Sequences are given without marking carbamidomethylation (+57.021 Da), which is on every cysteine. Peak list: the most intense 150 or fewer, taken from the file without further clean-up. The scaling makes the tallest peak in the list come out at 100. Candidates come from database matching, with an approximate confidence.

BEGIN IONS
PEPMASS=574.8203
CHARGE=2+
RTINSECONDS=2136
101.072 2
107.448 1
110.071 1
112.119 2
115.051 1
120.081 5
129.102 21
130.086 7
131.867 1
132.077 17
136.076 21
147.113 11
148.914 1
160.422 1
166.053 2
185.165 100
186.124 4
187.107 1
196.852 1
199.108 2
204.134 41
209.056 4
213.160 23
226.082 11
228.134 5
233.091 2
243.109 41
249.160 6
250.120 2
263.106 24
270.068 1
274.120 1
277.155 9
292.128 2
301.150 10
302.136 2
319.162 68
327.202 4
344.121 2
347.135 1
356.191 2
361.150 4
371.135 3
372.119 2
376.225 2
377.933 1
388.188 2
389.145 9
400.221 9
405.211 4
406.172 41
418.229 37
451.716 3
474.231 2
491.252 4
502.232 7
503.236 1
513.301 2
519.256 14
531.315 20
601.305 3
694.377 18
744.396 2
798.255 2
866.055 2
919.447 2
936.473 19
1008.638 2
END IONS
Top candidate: VINQYLVN[Deamidated]GK (0.99)
Modifications: deamidation on N8 | Mass error: +2.0 ppm | Cleavages seen: 8 of 9 | Observed mass: 1147.626 Da | Order not fixed by the main ion series: V1-I2
Peaks accounted for: 101.072 -> immonium Q, 129.102 -> y(1)-H2O, 130.086 -> y(1)-NH3, 136.076 -> immonium Y, 147.113 -> y(1), 185.165 -> a(2), 186.124 -> y(2)-H2O, 187.107 -> y(2)-NH3, 204.134 -> y(2), 213.160 -> b(2), 228.134 -> int. IN, 243.109 -> int. NQ, 249.160 -> int. YL-CO, 277.155 -> int. YL, 292.128 -> int. QY, 301.150 -> y(3)-H2O, 302.136 -> y(3)-NH3, 319.162 -> y(3), 327.202 -> b(3), 356.191 -> int. INQ, 376.225 -> int. YLV, 400.221 -> y(4)-H2O, 405.211 -> int. QYL, 406.172 -> int. NQY, 418.229 -> y(4), 491.252 -> int. YLVN[Deamidated], 519.256 -> int. INQY, 531.315 -> y(5), 694.377 -> y(6), 919.447 -> y(8)-NH3, 936.473 -> y(8)

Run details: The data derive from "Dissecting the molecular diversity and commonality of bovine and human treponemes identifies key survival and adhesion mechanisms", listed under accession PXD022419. Sample conditions: organism: Treponema pedis; material: cell pellet. Enzyme used for proteolysis: trypsin. The data come from Q Exactive.